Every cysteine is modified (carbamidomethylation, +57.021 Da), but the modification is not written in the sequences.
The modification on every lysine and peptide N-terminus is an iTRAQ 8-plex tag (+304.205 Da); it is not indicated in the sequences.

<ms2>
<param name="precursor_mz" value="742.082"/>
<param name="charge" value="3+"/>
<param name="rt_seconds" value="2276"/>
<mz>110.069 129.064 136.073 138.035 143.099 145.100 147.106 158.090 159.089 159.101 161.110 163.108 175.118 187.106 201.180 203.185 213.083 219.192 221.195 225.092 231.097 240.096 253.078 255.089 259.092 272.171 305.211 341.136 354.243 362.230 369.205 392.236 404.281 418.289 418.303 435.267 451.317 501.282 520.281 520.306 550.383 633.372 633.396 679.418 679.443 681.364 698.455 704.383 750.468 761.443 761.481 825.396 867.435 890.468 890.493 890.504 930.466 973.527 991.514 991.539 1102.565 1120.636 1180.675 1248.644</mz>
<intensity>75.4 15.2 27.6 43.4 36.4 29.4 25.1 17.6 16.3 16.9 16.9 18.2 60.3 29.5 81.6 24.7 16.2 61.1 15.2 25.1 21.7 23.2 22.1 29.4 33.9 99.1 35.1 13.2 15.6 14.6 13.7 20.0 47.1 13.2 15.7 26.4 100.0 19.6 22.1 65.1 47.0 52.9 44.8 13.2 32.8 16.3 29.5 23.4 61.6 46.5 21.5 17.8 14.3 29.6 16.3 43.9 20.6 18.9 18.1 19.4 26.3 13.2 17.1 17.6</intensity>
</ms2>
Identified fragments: y_1 +K at 451.317, y_2 +V at 550.383, y_3 +E at 679.418, y_4 +A at 750.468, b_2 +SQ at 520.306, b_3 +L at 633.396, b_4 +Q at 761.443, b_5 +E at 890.493, b_6 +T at 991.539, b_8 +EQ at 1248.644, b_6-H2O at 973.527, b_7-H2O at 1102.565, tag ion at 305.211
Rank 1: SQLQETEQLLAEVK - 0.99
Modifications: only the fixed ones | Calculated mass: 2223.2572 Da | Share of listed intensity explained: 26% | Bonds covered: 10 of 13 | Measured neutral mass: 2223.224 Da

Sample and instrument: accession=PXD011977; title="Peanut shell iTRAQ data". The analysed material came from Arachis hypogaea. Peptides were produced with trypsin as the protease. Spectrometer: TripleTOF 5600.